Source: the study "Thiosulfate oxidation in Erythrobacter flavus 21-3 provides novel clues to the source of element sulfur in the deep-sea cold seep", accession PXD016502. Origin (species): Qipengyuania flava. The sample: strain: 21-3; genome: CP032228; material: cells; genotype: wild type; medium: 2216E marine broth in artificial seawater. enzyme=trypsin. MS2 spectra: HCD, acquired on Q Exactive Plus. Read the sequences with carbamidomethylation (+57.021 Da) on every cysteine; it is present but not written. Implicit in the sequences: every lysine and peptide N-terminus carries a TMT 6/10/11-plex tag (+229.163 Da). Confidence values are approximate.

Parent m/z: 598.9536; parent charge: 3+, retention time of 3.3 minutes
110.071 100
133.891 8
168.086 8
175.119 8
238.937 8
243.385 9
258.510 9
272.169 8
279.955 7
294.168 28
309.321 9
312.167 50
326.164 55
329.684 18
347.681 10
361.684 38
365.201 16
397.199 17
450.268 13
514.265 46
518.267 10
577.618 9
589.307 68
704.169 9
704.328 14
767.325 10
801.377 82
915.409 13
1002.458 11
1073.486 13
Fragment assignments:
110.071 → immonium H
175.119 → y1
326.164 → b3^2+
361.684 → b4^2+
397.199 → b5^2+
450.268 → b2-64
514.265 → b2
518.267 → y5
577.618 → precursor-64^3+
589.307 → y6
704.328 → y7
801.377 → y8
1002.458 → y10
1073.486 → y11
Peptide call: M[Oxidation]HHAASNPDAGSQAR
P(correct): 99%
Chemical formula: C69[13C]4H116N25[15N]O25S
Calculated monoisotopic mass: 1793.8430 Da
Error: -2.3 ppm
Bond coverage: 9 of 14
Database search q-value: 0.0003
Measured neutral mass: 1793.839 Da
Stretches of unproven order: M1-H2, S6-N7, G11-A14